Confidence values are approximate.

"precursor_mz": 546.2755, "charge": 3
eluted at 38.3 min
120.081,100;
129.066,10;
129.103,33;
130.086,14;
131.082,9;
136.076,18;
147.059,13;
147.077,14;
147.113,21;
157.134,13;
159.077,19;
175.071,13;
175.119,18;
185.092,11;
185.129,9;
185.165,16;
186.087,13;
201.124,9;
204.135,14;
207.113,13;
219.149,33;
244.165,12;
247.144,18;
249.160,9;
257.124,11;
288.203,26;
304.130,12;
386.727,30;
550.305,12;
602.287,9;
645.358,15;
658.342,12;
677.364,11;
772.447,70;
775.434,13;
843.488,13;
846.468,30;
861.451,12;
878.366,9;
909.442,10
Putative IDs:
#1 SSFSEAGGAAPGARPFK [0.90]
Modifications: none | Calculated monoisotopic mass: 1635.8005 Da | Mass error: +2.5 ppm | Share of listed intensity explained: 50% | Backbone bonds with an ion: 6 of 16 | From protein: 1,3-beta-glucan synthase (Esi_0193_0029, D7FPK0) | Protein's organism: Ectocarpus siliculosus | Order not shown by the fragments: S4-E5, A6-A9, P11-F16
What each peak is:
120.081,100 imm(F);
129.066,10 internal AG;
129.103,33 y_1-H2O;
130.086,14 y_1-NH3;
131.082,9 n/a;
136.076,18 n/a;
147.059,13 n/a;
147.077,14 a_2;
147.113,21 y_1;
157.134,13 n/a;
159.077,19 n/a;
175.071,13 b_2;
175.119,18 n/a;
185.092,11 n/a;
185.129,9 n/a;
185.165,16 n/a;
186.087,13 internal AGG;
201.124,9 n/a;
204.135,14 n/a;
207.113,13 n/a;
219.149,33 n/a;
244.165,12 n/a;
247.144,18 n/a;
249.160,9 n/a;
257.124,11 internal AGGA;
288.203,26 n/a;
304.130,12 b_3-H2O;
386.727,30 y_7^2;
550.305,12 y_12^2;
602.287,9 n/a;
645.358,15 n/a;
658.342,12 y_14^2;
677.364,11 n/a;
772.447,70 y_7;
775.434,13 n/a;
843.488,13 y_8;
846.468,30 n/a;
861.451,12 n/a;
878.366,9 n/a;
909.442,10 n/a

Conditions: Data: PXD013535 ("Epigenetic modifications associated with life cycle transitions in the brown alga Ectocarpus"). The sample was prepared from Ectocarpus siliculosus. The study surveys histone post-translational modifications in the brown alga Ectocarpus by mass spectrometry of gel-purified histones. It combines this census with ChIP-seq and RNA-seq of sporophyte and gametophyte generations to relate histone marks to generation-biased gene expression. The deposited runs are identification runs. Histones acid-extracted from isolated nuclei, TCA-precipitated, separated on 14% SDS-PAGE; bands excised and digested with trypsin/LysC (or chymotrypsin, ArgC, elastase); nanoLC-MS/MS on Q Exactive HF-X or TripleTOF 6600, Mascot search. Sample details: strain: Ec32; material: histones from isolated nuclei; extract: acid-extracted histones, SDS-PAGE gel band, protease digest. The enzyme used for digestion was trypsin. Mass spectrometer: Q Exactive HF-X. Fragmentation method: HCD.